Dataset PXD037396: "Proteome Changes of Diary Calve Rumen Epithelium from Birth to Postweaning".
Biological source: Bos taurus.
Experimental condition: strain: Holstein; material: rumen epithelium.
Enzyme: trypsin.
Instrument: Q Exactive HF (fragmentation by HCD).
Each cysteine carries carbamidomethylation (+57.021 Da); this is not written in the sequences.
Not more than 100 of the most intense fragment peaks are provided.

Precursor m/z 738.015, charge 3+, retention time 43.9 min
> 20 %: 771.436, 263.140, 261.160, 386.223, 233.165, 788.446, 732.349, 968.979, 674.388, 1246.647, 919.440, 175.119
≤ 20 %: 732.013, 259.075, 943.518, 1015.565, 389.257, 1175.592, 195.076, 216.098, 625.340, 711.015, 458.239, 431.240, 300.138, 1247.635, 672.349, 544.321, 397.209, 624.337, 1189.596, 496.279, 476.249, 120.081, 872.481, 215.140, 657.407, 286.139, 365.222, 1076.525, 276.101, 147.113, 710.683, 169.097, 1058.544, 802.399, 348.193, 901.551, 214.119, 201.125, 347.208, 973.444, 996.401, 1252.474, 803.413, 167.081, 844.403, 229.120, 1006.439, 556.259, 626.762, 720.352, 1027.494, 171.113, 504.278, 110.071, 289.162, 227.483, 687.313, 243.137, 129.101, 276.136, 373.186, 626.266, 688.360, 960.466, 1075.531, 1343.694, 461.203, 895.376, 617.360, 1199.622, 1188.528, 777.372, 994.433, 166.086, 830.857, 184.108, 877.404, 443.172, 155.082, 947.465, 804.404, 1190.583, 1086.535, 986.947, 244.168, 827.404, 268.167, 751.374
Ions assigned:
175.119	y1
389.257	y3
504.278	y4
617.360	y5
674.388	y6
771.436	y7
386.223	y7^2
872.481	y8
943.518	y9
1058.544	y10
1189.596	y11
720.352	y13^2
777.372	y14^2
919.440	y17^2
968.979	y18^2
276.101	b2
960.466	y18-NH3^2
259.075	b2-NH3
1006.439	b9-NH3
1252.474	b11-NH3
732.013	parent-H2O^3
732.349	parent-NH3^3
268.167	internal PGI
286.139	internal GID
496.279	internal PGIDL
Sequence: QM[Oxidation]VGQVNVEMDATPGIDLTR, carrying a sodium ion in place of a proton (+21.982 Da) at an undetermined site, probable
Protein: IF rod domain-containing protein (KRT13, A0A3Q1LJB2) | Location: 249-268 | Taxon: Bos taurus | Neutral mass: 2211.023 Da